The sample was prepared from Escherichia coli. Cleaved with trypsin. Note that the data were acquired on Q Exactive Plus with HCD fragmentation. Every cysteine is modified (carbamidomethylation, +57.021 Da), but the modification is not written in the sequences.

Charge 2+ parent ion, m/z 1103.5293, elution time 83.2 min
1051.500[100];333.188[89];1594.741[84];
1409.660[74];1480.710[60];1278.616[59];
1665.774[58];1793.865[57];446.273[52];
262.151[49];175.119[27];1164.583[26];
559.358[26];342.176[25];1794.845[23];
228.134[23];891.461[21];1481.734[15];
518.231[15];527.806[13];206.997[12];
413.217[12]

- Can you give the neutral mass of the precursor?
  2205.044 Da, obtained as 2 × (m/z − 1.00728).

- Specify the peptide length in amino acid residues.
  Its length is 21 residues.

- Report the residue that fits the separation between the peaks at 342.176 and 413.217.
  The spacing of 71.041 matches alanine (A), whose residue mass is 71.037.

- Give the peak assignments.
    175.119 y1 +R
  262.151 y2 +S
  333.188 y3 +A
  446.273 y4 +L
  559.358 y5 +L
  891.461 y8 +CTA
  1051.500 y9 +C
  1164.583 y10 +L
  1278.616 y11 +N
  1409.660 y12 +M
  1480.710 y13 +A
  1594.741 y14 +N
  1665.774 y15 +A
  1793.865 y17 +GA
  228.134 b2 +IN
  342.176 b3 +N
  413.217 b4 +A

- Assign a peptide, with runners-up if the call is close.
  INNAGAANAMNLCCTALLASR (0.99)

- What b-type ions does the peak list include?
  b2, b3 and b4.

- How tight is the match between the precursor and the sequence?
  The deviation from the calculated m/z of 1103.5299 is -0.6 ppm.

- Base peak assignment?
  That peak, m/z 1051.500, is y9: the last 9 residues (CCTALLASR), charge 1+.